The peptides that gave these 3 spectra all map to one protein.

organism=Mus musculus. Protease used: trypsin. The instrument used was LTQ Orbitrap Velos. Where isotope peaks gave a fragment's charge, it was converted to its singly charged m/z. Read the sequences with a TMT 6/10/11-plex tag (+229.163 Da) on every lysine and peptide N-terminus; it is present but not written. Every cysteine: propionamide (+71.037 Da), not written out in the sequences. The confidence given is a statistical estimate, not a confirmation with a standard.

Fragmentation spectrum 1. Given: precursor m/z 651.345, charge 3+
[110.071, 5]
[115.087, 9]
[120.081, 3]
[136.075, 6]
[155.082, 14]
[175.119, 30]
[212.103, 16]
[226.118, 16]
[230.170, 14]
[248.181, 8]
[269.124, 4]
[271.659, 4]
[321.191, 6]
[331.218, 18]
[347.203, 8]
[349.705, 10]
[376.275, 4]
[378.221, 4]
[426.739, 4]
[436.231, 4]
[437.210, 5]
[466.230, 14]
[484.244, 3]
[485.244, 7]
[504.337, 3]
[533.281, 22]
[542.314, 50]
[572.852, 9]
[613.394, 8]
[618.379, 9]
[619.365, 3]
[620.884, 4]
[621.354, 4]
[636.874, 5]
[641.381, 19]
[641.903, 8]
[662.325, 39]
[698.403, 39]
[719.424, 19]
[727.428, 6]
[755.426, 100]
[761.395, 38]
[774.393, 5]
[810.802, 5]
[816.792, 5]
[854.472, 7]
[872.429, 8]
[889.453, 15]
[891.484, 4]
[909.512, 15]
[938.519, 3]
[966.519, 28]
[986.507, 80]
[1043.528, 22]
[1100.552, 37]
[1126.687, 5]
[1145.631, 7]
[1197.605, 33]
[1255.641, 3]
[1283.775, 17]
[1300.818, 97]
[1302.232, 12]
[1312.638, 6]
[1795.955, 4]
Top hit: TPNVGGPGGPQVEWTAR
Estimated probability: 99%
Assignments: 155.08 internal GP | 175.12 y1 | 212.10 internal PN | 226.12 internal PQ | 230.17 cleaved tag | 269.12 internal GGPG | 331.22 b1 | 347.20 y3 | 485.24 y8-17^2 | 533.28 y4 | 542.31 b3 | 641.38 b4 | 662.33 y5 | 698.40 b5 | 727.43 a6 | 755.43 b6 | 761.40 y6 | 872.43 y7-17 | 889.45 y7 | 891.48 b8-18 | 966.52 b9 | 986.51 y8 | 1043.53 y9 | 1100.55 y10 | 1197.61 y11

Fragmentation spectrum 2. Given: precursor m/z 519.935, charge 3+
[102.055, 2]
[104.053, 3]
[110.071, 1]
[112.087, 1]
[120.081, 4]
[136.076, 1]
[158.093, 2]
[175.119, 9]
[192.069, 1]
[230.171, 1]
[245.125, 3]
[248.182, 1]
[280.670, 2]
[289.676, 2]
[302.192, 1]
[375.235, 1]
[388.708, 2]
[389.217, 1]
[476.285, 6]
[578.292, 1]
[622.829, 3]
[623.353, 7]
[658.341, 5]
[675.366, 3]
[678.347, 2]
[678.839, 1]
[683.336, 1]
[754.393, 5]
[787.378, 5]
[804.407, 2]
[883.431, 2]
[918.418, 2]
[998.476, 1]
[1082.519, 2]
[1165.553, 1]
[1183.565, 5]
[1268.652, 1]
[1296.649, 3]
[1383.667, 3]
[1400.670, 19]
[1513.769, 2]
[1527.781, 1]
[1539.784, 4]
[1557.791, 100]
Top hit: SSRDEMFTLSR
Estimated probability: 99%
Assignments: 102.06 E immonium | 104.05 M immonium | 112.09 R-17 immonium | 120.08 F immonium | 158.09 y1-17 | 175.12 y1 | 230.17 cleaved tag | 245.13 y2-17 | 280.67 b3^2 | 375.24 y3 | 476.29 y4 | 623.35 y5 | 658.34 b4-17 | 675.37 b4 | 683.34 b10-18^2 | 754.39 y6 | 787.38 b5-17 | 804.41 b5 | 883.43 y7 | 918.42 b6-17 | 998.48 y8 | 1082.52 b7 | 1165.55 b8-18 | 1183.57 b8 | 1268.65 a9 | 1296.65 b9 | 1383.67 b10 | 1557.79 parent

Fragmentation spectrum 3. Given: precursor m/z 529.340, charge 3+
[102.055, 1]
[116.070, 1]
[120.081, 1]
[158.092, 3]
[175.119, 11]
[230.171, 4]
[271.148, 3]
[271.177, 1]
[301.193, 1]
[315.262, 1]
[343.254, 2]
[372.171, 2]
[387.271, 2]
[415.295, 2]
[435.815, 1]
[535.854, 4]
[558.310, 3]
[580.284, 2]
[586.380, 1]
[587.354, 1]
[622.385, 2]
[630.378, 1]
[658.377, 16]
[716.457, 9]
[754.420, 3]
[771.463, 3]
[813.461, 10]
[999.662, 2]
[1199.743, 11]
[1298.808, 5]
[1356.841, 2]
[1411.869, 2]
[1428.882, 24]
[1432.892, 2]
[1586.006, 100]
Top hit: LKGLEAEVLR
Estimated probability: 99%
Assignments: 102.06 E immonium | 158.09 y1-17 | 175.12 y1 | 230.17 cleaved tag | 271.18 y2-17 | 315.26 a1 | 343.25 b1 | 387.27 y3 | 435.82 b4^2 | 535.85 b6^2 | 587.35 y5 | 622.39 y9^2 | 999.66 b5 | 1199.74 b7 | 1298.81 b8 | 1586.01 parent

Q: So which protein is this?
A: Myosin-14 (Myh14, Q6URW6).